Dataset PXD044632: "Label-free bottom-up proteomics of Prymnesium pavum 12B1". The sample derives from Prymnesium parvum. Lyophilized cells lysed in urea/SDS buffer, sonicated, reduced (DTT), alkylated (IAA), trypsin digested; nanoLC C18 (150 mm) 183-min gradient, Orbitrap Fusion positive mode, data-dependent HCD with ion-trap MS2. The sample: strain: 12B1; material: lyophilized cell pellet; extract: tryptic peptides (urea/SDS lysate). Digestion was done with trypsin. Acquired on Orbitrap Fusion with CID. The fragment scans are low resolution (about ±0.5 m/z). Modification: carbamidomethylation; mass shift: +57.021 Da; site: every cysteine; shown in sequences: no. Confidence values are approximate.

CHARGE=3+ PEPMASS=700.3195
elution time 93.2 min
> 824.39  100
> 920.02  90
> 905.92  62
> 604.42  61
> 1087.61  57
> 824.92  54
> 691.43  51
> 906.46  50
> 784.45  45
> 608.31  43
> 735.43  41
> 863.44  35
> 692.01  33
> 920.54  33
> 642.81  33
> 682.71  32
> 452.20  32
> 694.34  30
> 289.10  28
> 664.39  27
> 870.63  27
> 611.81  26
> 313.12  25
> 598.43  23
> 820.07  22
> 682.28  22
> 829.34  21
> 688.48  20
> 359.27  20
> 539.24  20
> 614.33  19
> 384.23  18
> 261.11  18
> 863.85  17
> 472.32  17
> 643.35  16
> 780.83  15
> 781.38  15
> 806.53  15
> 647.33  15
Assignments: 664.39 is y6, 735.43 is y7, 806.53 is y8, 614.33 is y12^2+, 642.81 is y13^2+, 472.32 is y14^3+, 780.83 is y15^2+, 824.39 is y16^2+, 905.92 is y17^2+, 604.42 is y17^3+, 289.10 is b2, 452.20 is b3, 539.24 is b4, 611.81 is b10^2+, 682.71 is b12^2+, 261.11 is a2, 647.33 is b11^2+ or y6-17, 694.34 is prec-18^3+
Proposed peptide: [Formyl]-FLYSM[Oxidation]EGVNHAAAMTGEVK
Match confidence: 0.80
Neutral mass: 2097.937 Da